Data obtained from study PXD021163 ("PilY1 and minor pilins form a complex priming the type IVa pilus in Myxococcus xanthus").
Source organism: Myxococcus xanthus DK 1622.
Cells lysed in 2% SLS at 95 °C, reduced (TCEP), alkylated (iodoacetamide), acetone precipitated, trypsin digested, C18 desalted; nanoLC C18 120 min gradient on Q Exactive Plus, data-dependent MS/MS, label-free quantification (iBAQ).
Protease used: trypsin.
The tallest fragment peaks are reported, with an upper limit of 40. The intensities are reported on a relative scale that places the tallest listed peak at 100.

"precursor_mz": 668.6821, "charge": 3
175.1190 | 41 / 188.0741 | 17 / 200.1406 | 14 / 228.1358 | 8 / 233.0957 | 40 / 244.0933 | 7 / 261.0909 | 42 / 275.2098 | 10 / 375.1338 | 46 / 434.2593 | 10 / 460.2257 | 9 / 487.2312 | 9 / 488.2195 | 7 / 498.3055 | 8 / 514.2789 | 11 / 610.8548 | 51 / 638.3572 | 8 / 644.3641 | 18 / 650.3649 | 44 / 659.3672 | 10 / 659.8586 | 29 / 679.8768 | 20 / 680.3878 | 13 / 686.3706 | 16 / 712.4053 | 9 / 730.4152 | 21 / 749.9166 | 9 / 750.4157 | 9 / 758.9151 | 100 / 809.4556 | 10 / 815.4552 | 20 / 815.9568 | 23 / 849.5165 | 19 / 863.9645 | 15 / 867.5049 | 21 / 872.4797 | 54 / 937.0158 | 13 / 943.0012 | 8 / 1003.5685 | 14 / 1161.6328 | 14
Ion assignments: 275.2098 = y2, 712.4053 = y7, 809.4556 = y8, 1003.5685 = y10, 644.3641 = y13^2, 679.8768 = y14^2, 730.4152 = y15^2, 758.9151 = y16^2, 815.4552 = y17^2, 872.4797 = y18^2, 937.0158 = y19^2, 261.0909 = b2, 375.1338 = b3, 488.2195 = b4, 749.9166 = y16-H2O^2, 750.4157 = y16-NH3^2, 863.9645 = y18-NH3^2, 233.0957 = a2, 460.2257 = a4, 200.1406 = int(NL-CO), 228.1358 = int(NL), 244.0933 = int(EN), 815.9568 = y17^2 isotope
Peptide: MENLGTAGARPPPPPGGEKK
Conf.: very strong, 99%
Not ruled out: -
PTMs: none | Formula: C86H142N26O27S | Calculated monoisotopic mass: 2003.0258 Da | Mass error: -0.7 ppm | Share of listed intensity explained: 61% | Backbone bonds with an ion: 11 of 19 | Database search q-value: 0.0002 | Protein's organism: Myxococcus xanthus | Neutral mass: 2003.024 Da